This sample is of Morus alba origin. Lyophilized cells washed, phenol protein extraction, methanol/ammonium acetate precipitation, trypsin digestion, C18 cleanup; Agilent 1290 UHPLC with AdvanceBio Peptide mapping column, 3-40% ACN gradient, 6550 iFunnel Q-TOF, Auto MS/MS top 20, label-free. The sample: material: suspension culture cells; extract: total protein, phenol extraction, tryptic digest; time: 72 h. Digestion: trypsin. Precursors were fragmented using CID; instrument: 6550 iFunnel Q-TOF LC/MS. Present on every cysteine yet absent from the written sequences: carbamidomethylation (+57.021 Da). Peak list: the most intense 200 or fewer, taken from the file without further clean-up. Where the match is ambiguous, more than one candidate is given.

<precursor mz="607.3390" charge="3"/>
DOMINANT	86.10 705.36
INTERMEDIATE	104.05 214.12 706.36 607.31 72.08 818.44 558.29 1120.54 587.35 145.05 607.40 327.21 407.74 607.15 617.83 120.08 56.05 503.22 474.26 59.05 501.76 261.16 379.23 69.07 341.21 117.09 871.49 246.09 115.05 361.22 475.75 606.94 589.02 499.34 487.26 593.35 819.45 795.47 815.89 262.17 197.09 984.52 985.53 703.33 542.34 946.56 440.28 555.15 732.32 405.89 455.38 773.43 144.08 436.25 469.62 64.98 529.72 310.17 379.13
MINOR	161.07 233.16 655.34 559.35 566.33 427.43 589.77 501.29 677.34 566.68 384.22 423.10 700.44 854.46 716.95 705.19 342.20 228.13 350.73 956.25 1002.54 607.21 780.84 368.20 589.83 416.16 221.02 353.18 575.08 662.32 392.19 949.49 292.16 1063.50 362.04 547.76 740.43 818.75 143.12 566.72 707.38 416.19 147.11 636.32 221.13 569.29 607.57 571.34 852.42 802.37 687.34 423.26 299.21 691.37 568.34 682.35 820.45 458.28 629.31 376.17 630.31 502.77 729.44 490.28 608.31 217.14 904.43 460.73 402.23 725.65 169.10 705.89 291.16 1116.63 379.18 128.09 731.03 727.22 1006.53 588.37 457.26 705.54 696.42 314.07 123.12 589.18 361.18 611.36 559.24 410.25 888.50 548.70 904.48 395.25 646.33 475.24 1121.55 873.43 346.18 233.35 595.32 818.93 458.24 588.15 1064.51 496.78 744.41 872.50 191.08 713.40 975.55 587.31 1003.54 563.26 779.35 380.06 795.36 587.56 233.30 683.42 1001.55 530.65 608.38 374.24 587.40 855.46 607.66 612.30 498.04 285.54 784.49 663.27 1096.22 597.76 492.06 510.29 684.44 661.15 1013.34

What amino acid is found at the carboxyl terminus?
Lysine [K].

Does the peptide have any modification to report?
No, none.

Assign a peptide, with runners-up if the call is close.
VNLLFLGGGMIFTFYK
How sure: 90%

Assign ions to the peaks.
- immonium V, 72.08
- immonium L/I, 86.10
- immonium M, 104.05
- immonium F, 120.08
- b2-NH3+, 197.09
- b2+, 214.12
- NL internal, 228.13
- a3+, 299.21
- y2+, 310.17
- b3+, 327.21
- y5++, 353.18
- LLF internal, 374.24
- b4-NH3+, 423.26
- b4+, 440.28
- y7++, 475.24
- y4+, 558.29
- b5+, 587.35
- y12-NH3++, 682.35
- y5-H2O+, 687.34
- b6+, 700.44
- y5+, 705.36
- y5+ M+1, 706.36
- b7-NH3+, 740.43
- y6+, 818.44
- y6+ M+1, 819.45
- y6+ M+2, 820.45
- b9-NH3+, 854.46
- b9-NH3+ M+1, 855.46
- b9+, 871.49
- b9+ M+1, 872.50
- y7+, 949.49
- b10-H2O+, 984.52
- b10-H2O+ M+1, 985.53
- b10+, 1002.54
- b10+ M+1, 1003.54
- y10+, 1120.54
- y10+ M+1, 1121.55

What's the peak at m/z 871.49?
At m/z 871.49 the ion is b9+, which denotes the first 9 residues (VNLLFLGGG), charge 1+.

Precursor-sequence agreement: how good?
Calc. m/z 607.3320, error +11.5 ppm.